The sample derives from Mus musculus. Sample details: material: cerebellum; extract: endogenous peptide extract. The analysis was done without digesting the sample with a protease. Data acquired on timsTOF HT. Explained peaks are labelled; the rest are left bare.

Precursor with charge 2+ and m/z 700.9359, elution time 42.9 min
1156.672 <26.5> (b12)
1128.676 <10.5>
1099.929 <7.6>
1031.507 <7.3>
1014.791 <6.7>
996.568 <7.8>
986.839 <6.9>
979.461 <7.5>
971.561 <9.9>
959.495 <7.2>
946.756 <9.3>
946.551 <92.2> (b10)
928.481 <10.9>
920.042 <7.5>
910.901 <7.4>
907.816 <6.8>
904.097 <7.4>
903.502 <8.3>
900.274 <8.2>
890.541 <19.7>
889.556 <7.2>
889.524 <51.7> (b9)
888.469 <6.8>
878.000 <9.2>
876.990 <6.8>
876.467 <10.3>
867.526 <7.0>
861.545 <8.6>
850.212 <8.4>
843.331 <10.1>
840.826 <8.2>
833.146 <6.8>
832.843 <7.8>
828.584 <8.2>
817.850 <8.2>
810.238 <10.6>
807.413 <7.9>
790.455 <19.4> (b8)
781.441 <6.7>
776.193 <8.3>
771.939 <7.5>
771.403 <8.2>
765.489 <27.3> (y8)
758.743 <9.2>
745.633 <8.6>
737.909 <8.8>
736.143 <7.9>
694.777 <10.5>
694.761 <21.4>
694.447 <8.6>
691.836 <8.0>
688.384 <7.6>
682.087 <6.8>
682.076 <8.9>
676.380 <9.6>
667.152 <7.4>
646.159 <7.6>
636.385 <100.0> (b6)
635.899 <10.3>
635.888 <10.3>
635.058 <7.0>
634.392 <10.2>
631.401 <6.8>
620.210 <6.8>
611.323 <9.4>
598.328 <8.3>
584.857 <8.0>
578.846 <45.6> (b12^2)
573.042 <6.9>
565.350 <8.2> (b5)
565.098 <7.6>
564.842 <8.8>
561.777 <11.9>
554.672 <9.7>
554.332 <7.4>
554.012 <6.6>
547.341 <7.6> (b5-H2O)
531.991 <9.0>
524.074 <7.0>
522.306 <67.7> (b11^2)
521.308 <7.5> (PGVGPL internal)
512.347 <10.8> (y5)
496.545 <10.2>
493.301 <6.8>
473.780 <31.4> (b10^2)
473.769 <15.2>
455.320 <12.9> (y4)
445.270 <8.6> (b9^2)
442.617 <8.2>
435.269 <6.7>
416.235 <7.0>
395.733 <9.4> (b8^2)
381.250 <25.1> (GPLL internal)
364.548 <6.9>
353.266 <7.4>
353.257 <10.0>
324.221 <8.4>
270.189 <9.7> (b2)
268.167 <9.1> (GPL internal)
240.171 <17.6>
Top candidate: RLPPTAPGVGPLLL
Confidence: firm
Lower-ranked matches: none found
Mods: none
Elemental formula: C66H113N17O16
Precursor mass error: +1.5 ppm
Explained intensity: 45%
Cleavages seen: 8 of 13
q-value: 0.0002
Measured neutral mass: 1399.857 Da
Order not fixed by the main ion series: R1-L2, P3-T5, P7-G8